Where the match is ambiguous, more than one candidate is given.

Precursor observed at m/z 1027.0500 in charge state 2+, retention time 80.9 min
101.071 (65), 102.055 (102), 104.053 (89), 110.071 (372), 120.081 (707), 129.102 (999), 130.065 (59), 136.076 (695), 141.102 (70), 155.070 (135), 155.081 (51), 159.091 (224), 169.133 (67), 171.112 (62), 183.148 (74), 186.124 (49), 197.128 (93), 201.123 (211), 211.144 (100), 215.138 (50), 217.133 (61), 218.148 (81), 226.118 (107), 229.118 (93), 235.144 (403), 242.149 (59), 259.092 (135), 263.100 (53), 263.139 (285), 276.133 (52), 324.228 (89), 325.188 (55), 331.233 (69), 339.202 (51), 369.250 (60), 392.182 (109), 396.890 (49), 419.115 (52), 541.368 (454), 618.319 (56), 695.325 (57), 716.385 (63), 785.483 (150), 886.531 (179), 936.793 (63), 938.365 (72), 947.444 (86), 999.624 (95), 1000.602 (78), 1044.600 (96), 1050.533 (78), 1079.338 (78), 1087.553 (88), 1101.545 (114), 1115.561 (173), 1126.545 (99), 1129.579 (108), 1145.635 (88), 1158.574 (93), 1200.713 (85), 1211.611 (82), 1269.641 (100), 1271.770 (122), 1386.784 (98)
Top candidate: YVEEFDASLLTPFPLLKA, 90%
Mass error: +1.7 ppm
Bond coverage: 8 of 17
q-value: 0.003
Marked peaks: immonium E at 102.055 | immonium F at 120.081 | immonium Y at 136.076 | y2-NH3 at 201.123 | y2 at 218.148 | a2 at 235.144 | b2 at 263.139 | internal PLL at 324.228 | y3 at 331.233 | b3 at 392.182 | y5 at 541.368 | y7 at 785.483 | y8 at 886.531 | y9 at 999.624

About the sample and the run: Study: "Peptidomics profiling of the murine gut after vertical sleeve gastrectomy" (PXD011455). The analysed material came from Mus musculus. The study asks whether raised plasma GLP-1 and PYY after bariatric surgery come from changes in gut hormone production. Peptides were profiled in stomach, intestinal regions and pancreas of mice after vertical sleeve gastrectomy or sham surgery. The sample: extract: 80% acetonitrile supernatant, HLB solid phase extraction, reduced and alkylated peptides. The spectra come from peptides that were not subjected to protease digestion. The peptides were measured on Q Exactive.